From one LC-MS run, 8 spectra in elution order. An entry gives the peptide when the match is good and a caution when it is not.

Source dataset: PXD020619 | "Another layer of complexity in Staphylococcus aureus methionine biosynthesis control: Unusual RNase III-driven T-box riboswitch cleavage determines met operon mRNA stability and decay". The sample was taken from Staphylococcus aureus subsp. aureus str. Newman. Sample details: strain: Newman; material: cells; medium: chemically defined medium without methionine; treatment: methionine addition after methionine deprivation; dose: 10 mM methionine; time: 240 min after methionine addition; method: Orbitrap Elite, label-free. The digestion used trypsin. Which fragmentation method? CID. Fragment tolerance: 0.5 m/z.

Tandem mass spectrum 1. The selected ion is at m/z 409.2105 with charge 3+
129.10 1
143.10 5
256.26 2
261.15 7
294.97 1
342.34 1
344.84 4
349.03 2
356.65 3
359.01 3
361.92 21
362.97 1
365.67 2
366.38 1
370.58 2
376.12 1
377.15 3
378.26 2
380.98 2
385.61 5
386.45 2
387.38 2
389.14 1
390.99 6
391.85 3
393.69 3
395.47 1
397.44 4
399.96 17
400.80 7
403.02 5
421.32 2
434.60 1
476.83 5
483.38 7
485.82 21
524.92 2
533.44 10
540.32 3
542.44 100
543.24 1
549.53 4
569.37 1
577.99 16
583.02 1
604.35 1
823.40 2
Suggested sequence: AAIEEAHKN(+0.98)NK (prob. 0.95)
What each peak is: [(261.15, "y2 +NK"), (356.65, "y6(2+)"), (485.82, "y8(2+) +EE"), (542.44, "y9(2+) +I"), (577.99, "y10(2+) +A"), (143.10, "b2 +AA"), (256.26, "b3 +I"), (361.92, "b7(2+)"), (483.38, "b9(2+) +KN(+0.98)"), (540.32, "b10(2+) +N"), (823.40, "y7-H2O"), (533.44, "y9-H2O(2+)")]

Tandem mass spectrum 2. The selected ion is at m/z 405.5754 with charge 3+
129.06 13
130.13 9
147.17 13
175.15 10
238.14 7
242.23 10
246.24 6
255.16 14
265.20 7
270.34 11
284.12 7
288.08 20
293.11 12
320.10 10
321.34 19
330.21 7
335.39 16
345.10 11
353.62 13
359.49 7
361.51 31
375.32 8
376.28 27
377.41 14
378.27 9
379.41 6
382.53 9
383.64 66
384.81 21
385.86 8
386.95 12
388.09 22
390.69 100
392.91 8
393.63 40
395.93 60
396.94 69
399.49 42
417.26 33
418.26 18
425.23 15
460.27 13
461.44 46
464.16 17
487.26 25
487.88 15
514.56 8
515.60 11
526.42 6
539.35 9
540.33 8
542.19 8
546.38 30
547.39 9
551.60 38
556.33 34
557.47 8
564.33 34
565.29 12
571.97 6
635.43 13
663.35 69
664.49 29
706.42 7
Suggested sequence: LKK(+57.02)ELEELR (prob. 0.50) or LKKE(+57.02)LEELR (prob. 0.20) or another sequence or form (prob. 0.30)
The fragments leave the site open.
What each peak is, assuming the first: [(175.15, "y1 +R"), (288.08, "y2 +L"), (417.26, "y3 +E"), (546.38, "y4 +E"), (330.21, "y5(2+) +L"), (487.26, "y7(2+) +K(+57.02)E"), (551.60, "y8(2+) +K"), (242.23, "b2 +LK"), (556.33, "b4 +K(+57.02)E"), (335.39, "b5(2+) +L"), (547.39, "y4 13C"), (557.47, "b4 13C")]

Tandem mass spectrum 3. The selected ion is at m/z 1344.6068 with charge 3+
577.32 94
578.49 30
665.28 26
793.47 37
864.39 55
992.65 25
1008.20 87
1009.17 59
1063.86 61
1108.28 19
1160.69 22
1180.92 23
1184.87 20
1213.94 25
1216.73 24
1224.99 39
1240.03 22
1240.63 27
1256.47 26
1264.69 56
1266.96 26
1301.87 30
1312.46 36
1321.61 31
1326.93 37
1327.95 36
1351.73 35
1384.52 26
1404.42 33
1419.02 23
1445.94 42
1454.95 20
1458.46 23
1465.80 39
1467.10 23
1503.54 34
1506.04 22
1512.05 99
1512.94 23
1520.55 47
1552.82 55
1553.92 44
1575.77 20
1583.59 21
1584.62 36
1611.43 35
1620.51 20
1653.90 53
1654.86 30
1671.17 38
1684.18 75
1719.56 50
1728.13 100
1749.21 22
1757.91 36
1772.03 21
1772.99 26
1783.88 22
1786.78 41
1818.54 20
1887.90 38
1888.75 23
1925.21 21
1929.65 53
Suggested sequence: KSGSTGFGTSVNTSSNATSKDESFTSN(+0.98)SSNAQATDSVSER (prob. 0.45) or KSGSTGFGTSVNTSSN(+0.98)ATSKDESFTSNSSNAQATDSVSER (prob. 0.15) or KSGSTGFGTSVN(+0.98)TSSNATSKDESFTSNSSNAQATDSVSER (prob. 0.10) or another sequence or form (prob. 0.30)
The fragments leave the site open.
What each peak is, assuming the first: [(577.32, "y5"), (793.47, "y7 +TD"), (864.39, "y8 +A"), (992.65, "y9 +Q"), (1264.69, "y12 +SNA"), (1351.73, "y13 +S"), (1684.18, "y33(2+)"), (1757.91, "y34(2+) +F"), (665.28, "b7"), (1583.59, "b17"), (1008.20, "b21(2+)"), (1240.03, "b25(2+)"), (1384.52, "b28(2+) +SN(+0.98)S"), (1520.55, "b31(2+) +SNA"), (1584.62, "b32(2+) +Q"), (1620.51, "b33(2+) +A"), (1671.17, "b34(2+) +T"), (1728.13, "b35(2+) +D"), (1929.65, "b39(2+)"), (1160.69, "y11-NH3"), (1783.88, "y17-H2O"), (1180.92, "b24-H2O(2+)"), (1575.77, "b32-H2O(2+)"), (1063.86, "y10 or b22-H2O(2+)"), (1224.99, "y23(2+) or y36(3+)"), (1512.05, "y29(2+) or b31-H2O(2+)"), (1749.21, "y34-H2O(2+) or y34-NH3(2+)"), (1772.03, "b36(2+) or b19"), (578.49, "y5 13C")]

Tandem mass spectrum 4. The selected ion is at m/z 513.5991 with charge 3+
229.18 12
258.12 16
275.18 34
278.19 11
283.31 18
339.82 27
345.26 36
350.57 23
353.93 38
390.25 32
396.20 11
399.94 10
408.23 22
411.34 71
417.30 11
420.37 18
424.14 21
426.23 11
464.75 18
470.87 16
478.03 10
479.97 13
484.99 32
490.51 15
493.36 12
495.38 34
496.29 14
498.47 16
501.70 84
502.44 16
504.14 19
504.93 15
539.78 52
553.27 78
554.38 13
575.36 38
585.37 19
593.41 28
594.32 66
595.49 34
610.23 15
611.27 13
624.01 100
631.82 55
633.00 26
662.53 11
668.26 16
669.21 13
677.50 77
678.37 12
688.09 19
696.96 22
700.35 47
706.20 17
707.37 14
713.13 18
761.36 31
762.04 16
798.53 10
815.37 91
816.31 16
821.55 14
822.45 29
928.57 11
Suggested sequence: (+57.02)-QSKPILDFYDQK (prob. 0.35) or QSK(+57.02)PILDFYDQK (prob. 0.25) or another sequence or form (prob. 0.40)
The fragments leave the site open.
What each peak is, assuming the first: [(275.18, "y2 +QK"), (390.25, "y3 +D"), (553.27, "y4 +Y"), (700.35, "y5 +F"), (815.37, "y6 +D"), (408.23, "y6(2+)"), (928.57, "y7 +L"), (464.75, "y7(2+)"), (677.50, "y11(2+)"), (420.37, "b7(2+)"), (575.36, "b9(2+) +FY"), (696.96, "b11(2+) +DQ"), (258.12, "y2-NH3"), (594.32, "b5-NH3"), (624.01, "b10-H2O(2+)"), (554.38, "y4 13C"), (595.49, "b5-NH3 13C"), (816.31, "y6 13C")]

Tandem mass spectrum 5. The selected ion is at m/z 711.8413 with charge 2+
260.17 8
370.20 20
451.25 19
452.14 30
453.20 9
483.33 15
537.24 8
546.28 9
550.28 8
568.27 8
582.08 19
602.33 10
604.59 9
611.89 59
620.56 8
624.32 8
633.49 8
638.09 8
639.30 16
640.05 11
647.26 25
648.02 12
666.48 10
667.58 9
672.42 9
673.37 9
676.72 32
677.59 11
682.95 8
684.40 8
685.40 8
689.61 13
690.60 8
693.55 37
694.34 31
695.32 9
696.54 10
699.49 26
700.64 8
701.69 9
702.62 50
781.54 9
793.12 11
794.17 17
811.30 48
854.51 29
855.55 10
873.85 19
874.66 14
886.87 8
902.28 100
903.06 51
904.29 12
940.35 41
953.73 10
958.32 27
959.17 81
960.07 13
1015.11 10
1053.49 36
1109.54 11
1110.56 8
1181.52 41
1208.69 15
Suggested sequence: (+57.02)-ALQIEGDDETFK (prob. 0.60) or another sequence or form (prob. 0.40)
What each peak is: [(639.30, "y5"), (811.30, "y7 +GD"), (940.35, "y8 +E"), (1053.49, "y9 +I"), (1181.52, "y10 +Q"), (370.20, "b3 +(+57.02)-ALQ"), (483.33, "b4 +I"), (702.62, "parent-H2O(2+)")]

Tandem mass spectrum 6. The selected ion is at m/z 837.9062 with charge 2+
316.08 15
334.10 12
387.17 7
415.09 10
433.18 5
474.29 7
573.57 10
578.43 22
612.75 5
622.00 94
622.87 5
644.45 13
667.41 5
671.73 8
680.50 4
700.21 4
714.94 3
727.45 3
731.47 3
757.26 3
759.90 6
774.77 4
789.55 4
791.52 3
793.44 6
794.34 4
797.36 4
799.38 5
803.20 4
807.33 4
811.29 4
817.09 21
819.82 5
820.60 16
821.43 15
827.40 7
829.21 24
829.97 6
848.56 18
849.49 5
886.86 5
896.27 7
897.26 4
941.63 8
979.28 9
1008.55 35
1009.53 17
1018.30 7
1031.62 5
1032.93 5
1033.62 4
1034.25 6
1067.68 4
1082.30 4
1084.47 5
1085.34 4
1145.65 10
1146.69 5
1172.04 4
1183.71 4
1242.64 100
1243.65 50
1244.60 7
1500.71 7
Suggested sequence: (+26.02)-YGSVPHC(+57.02)GFGLGLER (prob. 0.85) or another sequence or form (prob. 0.15)
What each peak is: [(474.29, "y4"), (644.45, "y6 +GL"), (791.52, "y7 +F"), (848.56, "y8 +G"), (1008.55, "y9 +C(+57.02)"), (1145.65, "y10 +H"), (573.57, "y10(2+)"), (1242.64, "y11 +P"), (622.00, "y11(2+)"), (714.94, "y13(2+) +SV"), (334.10, "b3 +(+26.02)-YGS"), (433.18, "b4 +V"), (667.41, "b6 +PH"), (827.40, "b7 +C(+57.02)"), (1031.62, "b9 +GF"), (1500.71, "b14"), (316.08, "b3-H2O"), (1183.71, "b11-H2O"), (799.38, "a7"), (829.21, "parent-H2O(2+)"), (849.49, "y8 13C"), (1009.53, "y9 13C"), (1146.69, "y10 13C"), (1243.65, "y11 13C")]

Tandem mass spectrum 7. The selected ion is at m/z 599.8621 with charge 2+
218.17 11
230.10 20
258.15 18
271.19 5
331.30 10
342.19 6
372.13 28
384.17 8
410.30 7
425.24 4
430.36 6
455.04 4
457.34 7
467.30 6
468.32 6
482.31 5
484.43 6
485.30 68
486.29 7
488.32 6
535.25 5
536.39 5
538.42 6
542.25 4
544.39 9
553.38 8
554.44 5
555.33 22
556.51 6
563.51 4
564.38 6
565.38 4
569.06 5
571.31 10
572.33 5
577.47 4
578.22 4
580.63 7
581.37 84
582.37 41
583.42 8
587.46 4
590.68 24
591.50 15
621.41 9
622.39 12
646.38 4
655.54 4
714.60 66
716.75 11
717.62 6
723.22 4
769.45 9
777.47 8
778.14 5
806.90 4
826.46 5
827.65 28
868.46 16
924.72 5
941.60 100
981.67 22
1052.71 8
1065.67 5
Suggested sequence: (+57.02)-SLNLLGNVLAK (prob. 0.50) or another sequence or form (prob. 0.50)
What each peak is: [(218.17, "y2 +AK"), (331.30, "y3 +L"), (430.36, "y4 +V"), (544.39, "y5 +N"), (714.60, "y7 +LG"), (827.65, "y8 +L"), (941.60, "y9 +N"), (258.15, "b2 +(+57.02)-SL"), (372.13, "b3 +N"), (485.30, "b4 +L"), (655.54, "b6 +LG"), (769.45, "b7 +N"), (868.46, "b8 +V"), (981.67, "b9 +L"), (1052.71, "b10 +A"), (467.30, "b4-H2O"), (468.32, "b4-NH3"), (581.37, "b5-NH3"), (230.10, "a2"), (457.34, "a4"), (486.29, "b4 13C"), (582.37, "b5-NH3 13C")]

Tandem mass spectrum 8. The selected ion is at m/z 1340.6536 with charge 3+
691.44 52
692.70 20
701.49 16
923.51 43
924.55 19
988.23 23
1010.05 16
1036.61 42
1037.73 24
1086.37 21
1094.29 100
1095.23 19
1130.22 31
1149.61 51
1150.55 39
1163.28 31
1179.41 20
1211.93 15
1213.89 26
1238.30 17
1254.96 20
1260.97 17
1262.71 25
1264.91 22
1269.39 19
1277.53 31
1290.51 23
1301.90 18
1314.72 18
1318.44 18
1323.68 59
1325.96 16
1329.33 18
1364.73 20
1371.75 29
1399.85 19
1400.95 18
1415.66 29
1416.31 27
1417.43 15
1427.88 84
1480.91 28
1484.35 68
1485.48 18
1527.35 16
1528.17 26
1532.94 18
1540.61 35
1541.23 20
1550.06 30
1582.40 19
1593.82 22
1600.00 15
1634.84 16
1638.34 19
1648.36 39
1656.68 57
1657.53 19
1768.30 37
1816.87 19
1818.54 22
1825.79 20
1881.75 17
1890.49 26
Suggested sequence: QIEDFNSNIEYNQTHPDSIFVQ(+0.98)HLLITMPQSFGR (prob. 0.60) or QIEDFNSNIEYNQTHPDSIFVQHLLITMPQSFGR selected as M+1 (prob. 0.05) or another sequence or form (prob. 0.35)
The extra dalton could be deamidation or an isotope peak.
What each peak is, assuming the first: [(691.44, "y6"), (923.51, "y8 +TM"), (1036.61, "y9 +I"), (1149.61, "y10 +L"), (1262.71, "y11 +L"), (1399.85, "y12 +H"), (988.23, "y17(2+)"), (1094.29, "y19(2+) +PD"), (1277.53, "y22(2+) +QTH"), (1415.66, "y24(2+) +YN"), (1593.82, "y27(2+) +NIE"), (1130.22, "y29(3+) +NS"), (1768.30, "y30(2+) +F"), (1825.79, "y31(2+) +D"), (1600.00, "b27(2+)"), (924.55, "y8 13C"), (1037.73, "y9 13C"), (1150.55, "y10 13C"), (1400.95, "y12 13C")]